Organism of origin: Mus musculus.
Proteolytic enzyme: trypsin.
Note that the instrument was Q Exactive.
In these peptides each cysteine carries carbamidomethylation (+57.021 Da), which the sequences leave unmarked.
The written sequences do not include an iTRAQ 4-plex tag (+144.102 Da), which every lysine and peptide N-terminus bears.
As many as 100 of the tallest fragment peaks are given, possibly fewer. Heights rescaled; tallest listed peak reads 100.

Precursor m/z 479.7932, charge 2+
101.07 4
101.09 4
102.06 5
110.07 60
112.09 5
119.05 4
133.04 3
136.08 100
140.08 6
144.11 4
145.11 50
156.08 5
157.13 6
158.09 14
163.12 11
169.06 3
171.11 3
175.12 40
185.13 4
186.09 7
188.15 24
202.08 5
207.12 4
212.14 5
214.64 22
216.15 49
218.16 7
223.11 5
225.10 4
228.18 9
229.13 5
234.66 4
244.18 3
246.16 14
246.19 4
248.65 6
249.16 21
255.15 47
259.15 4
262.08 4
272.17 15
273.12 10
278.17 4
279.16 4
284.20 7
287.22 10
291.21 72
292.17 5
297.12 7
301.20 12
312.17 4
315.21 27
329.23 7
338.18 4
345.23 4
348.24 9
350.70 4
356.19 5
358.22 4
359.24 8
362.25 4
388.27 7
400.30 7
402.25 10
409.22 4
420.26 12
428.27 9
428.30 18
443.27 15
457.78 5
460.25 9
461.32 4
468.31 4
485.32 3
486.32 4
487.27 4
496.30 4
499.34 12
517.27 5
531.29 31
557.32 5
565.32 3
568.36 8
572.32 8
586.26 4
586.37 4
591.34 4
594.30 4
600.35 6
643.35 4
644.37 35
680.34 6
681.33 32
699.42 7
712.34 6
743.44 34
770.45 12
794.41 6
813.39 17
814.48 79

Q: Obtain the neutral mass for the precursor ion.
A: The neutral mass is 957.572 Da, from (m/z − 1.00728) × 2.

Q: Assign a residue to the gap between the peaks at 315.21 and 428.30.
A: Taking the difference yields 113.09, in agreement with leucine or isoleucine (L/I), residue mass 113.08.

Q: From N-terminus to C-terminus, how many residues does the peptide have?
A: Length: 8 residues.

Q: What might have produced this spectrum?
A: AVLASTPR
Match probability: 99%

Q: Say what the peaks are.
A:
175.12,y1
272.17,y2
460.25,y4
531.29,y5
644.37,y6
743.44,y7
216.15,b1
315.21,b2
428.30,b3
499.34,b4
586.37,b5
158.09,y1-NH3
255.15,y2-NH3
356.19,y3-NH3
568.36,b5-H2O
188.15,a1
287.22,a2
400.30,a3
284.20,int VLA
112.09,immonium R-NH3
145.11,tag ion

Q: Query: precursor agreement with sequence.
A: The error is -1.1 ppm, given a calculated m/z of 479.7937.

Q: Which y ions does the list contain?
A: y1, y2, y4, y5, y6 and y7.

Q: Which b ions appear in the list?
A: b1, b2, b3, b4 and b5.